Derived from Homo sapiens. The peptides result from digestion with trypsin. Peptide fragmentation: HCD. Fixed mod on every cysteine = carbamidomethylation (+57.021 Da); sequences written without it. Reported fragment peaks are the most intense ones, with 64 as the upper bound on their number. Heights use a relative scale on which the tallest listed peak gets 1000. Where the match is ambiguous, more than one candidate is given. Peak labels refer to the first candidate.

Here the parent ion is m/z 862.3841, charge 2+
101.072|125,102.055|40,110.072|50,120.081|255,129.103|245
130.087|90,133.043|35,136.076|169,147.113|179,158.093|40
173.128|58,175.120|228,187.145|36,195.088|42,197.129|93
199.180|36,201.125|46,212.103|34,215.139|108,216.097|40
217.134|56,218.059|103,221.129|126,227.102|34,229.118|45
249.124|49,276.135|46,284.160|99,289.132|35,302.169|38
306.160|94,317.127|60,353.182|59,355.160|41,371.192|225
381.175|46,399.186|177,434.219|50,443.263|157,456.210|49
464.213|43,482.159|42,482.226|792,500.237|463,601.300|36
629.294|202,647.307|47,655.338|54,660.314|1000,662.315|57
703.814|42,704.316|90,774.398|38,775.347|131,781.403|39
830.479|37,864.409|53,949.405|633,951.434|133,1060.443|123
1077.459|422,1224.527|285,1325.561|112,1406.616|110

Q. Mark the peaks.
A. y1 175.120, y2 306.160, y3 434.219, y5 660.314, y8 949.405, y9 1077.459, y10 1224.527, y11 1325.561, b4 399.186, b5 500.237, b6 647.307, b7 775.347, y1-NH3 158.093, y2-NH3 289.132, y9-NH3 1060.443, b4-H2O 381.175, b5-H2O 482.226, b6-H2O 629.294, a4 371.192, SL-CO internal 173.128, LT-CO internal 187.145, LT-H2O internal 197.129, SL internal 201.125, LT internal 215.139, QS internal 216.097, TF-CO internal 221.129, PE internal 227.102, TF internal 249.124, FQ internal 276.135, SLT-H2O internal 284.160, SLT internal 302.169, PEQ internal 355.160, TFQS internal 464.213, immonium Q 101.072, immonium E 102.055, immonium F 120.081

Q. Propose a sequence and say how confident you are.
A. [-17.0265]-QSSLTFQSSDPEQMR
Certainty: 99%

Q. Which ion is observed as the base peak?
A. The peak at m/z 660.314 comes from y5, that is, the last 5 residues (PEQMR), charge 1+.

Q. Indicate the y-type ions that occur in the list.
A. y1, y2, y3, y5, y8, y9, y10 and y11.